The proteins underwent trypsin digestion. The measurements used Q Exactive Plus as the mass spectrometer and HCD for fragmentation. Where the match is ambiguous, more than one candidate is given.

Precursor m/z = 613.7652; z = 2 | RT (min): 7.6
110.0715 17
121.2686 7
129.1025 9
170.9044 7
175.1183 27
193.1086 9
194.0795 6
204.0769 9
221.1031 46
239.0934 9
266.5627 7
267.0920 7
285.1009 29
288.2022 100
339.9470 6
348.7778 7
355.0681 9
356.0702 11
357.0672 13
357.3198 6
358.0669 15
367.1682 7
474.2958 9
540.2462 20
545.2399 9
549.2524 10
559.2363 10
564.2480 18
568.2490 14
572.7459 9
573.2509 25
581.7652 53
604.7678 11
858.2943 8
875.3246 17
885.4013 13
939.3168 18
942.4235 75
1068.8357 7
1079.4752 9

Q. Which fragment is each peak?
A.
175.1183: y1
288.2022: y2
885.4013: y7
942.4235: y8
1079.4752: y9
540.2462: y9(2+)
285.1009: b2
939.3168: b8
221.1031: b2-64
267.0920: b2-18
875.3246: b8-64
581.7652: precursor-64(2+)
110.0715: immonium H

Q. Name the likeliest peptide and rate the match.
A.
1. M[+15.9949]HGDETHDLR, secure

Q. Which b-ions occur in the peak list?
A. b2 and b8.

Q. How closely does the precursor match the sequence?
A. The computed m/z is 613.7646; the error is therefore +1.0 ppm.

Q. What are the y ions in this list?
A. y1, y2, y7, y8 and y9.